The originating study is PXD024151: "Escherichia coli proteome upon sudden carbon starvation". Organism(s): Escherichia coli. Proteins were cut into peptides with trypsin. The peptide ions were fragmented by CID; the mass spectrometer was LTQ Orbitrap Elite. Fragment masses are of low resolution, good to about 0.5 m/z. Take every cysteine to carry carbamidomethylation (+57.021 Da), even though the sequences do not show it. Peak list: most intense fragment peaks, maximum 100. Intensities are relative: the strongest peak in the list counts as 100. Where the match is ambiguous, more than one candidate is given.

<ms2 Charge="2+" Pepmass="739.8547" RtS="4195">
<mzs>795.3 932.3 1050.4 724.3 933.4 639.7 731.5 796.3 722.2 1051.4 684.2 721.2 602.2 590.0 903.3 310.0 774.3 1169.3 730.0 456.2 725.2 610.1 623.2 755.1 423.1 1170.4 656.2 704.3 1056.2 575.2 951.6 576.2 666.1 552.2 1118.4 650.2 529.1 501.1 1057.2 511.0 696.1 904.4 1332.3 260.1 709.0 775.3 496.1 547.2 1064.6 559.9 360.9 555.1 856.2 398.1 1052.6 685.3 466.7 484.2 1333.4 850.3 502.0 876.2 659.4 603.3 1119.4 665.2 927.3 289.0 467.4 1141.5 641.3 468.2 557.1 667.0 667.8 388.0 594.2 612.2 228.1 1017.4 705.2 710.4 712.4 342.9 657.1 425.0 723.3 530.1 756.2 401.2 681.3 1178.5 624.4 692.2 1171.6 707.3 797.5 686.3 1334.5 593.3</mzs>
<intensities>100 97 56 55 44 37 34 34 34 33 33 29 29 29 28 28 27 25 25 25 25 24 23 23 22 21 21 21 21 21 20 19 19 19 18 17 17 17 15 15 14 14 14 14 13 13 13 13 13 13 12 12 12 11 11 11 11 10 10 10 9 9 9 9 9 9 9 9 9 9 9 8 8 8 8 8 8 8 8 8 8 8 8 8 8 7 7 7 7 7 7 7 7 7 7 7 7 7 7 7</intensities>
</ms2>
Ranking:
1. SGDTWHATAELYK, very strong, 99%
Modified residues: none | Elemental formula: C66H95N17O22 | Theoretical neutral mass: 1477.6838 Da | Cleavages seen: 9 of 12 | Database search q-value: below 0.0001 | Neutral mass: 1477.695 Da
Fragment ions:
260.1 b(3)
310.0 y(2)
342.9 b(4)-H2O
360.9 b(4)
398.1 y(7)++
423.1 y(3)
466.7 y(8)++
529.1 b(5)-H2O
530.1 b(5)-H2O 13C
547.2 b(5)
552.2 y(4)
610.1 y(10)++
623.2 y(5)
656.2 a(6)
666.1 b(6)-H2O
667.0 b(6)-H2O 13C
684.2 b(6)
685.3 b(6) 13C
707.3 y(6)-NH3
724.3 y(6)
725.2 y(6) 13C
755.1 b(7)
756.2 b(7) 13C
795.3 y(7)
796.3 y(7) 13C
856.2 b(8)
927.3 b(9)
932.3 y(8)
933.4 y(8) 13C
1118.4 y(9)
1119.4 y(9) 13C
1169.3 b(11)
1170.4 b(11) 13C